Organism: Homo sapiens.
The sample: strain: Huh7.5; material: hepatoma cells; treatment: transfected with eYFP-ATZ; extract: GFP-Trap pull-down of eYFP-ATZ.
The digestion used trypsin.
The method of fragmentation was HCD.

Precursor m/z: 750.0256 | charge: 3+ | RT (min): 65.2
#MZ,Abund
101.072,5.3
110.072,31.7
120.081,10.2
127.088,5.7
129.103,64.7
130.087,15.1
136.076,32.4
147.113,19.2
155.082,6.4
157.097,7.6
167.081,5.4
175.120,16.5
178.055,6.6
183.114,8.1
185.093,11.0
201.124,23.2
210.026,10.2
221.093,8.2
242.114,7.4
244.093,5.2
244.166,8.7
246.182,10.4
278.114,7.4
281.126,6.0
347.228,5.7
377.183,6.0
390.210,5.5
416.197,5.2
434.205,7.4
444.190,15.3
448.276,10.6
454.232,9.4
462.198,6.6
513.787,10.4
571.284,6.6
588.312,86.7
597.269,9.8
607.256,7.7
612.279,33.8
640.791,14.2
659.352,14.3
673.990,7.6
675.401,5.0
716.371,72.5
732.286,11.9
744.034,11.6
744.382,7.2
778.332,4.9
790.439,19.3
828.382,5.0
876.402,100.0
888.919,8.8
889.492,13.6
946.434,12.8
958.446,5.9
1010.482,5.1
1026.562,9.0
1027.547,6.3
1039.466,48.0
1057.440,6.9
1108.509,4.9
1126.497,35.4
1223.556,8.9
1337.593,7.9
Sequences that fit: {"EVKDTEEEDFHVDQVTTVK": "99%"}
Mods: none
Elemental formula: C96H150N24O38
Monoisotopic mass: 2247.0543 Da
Mass error: +0.3 ppm
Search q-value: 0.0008
Source protein: Alpha-1-antitrypsin (SERPINA1, P01009)
Location: 223-241
Taxon: Homo sapiens
Observed mass: 2247.055 Da
Peptide ends: one end was not made by the enzyme
Order not shown by the fragments: E1-V2, T5-E7, E8-F10, Q14-V15
Ions assigned: 147.113 y_1 +K, 246.182 y_2 +V, 347.228 y_3 +T, 448.276 y_4 +T, 675.401 y_6 +QV, 790.439 y_7 +D, 889.492 y_8 +V, 1026.562 y_9 +H, 513.787 y_9^2+, 888.919 y_15^2+, 946.434 y_16^2+ +D, 1010.482 y_17^2+ +K, 673.990 y_17^3+, 416.197 b_7^2+, 129.103 y_1-H2O, 130.087 y_1-NH3, 454.232 b_4-H2O, 1057.440 b_9-H2O, 778.332 b_13-H2O^2+, 201.124 a_2, 744.034 precursor-H2O^3+, 101.072 imm Q, 110.072 imm H, 120.081 imm F